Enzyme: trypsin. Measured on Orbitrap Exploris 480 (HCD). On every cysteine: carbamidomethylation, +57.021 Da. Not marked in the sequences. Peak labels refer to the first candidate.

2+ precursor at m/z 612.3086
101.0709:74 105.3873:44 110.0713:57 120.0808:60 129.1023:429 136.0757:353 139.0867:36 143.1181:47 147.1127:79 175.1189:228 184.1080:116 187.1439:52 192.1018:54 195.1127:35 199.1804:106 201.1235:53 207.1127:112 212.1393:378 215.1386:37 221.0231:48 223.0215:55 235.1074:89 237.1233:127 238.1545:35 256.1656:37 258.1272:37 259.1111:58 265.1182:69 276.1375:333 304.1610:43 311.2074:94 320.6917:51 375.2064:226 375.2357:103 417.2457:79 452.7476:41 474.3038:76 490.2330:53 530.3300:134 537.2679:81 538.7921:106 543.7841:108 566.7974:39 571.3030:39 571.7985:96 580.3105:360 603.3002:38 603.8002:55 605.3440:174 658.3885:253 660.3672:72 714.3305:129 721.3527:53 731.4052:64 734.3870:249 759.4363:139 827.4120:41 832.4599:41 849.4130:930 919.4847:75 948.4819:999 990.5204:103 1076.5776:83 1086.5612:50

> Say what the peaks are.
y1 175.1189 | internal VT 201.1235 | b2-CH4SO 212.1393 | b2-H2O 258.1272 | b2-NH3 259.1111 | b2 276.1375 | b3-CH4SO 311.2074 | b3 375.2064 | y3 375.2357 | y4 474.3038 | b4 490.2330 | y9^2 538.7921 | p-CH4SO^2 580.3105 | p-H2O^2 603.3002 | p-NH3^2 603.8002 | y5 605.3440 | y6 734.3870 | y7 849.4130 | y8 948.4819 | y9 1076.5776

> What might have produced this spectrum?
1. M(+15.99)KVDEMVTVR: secure

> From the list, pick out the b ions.
b2, b3 and b4.

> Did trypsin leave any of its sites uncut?
The chain stayed uncut after K2, which makes 1.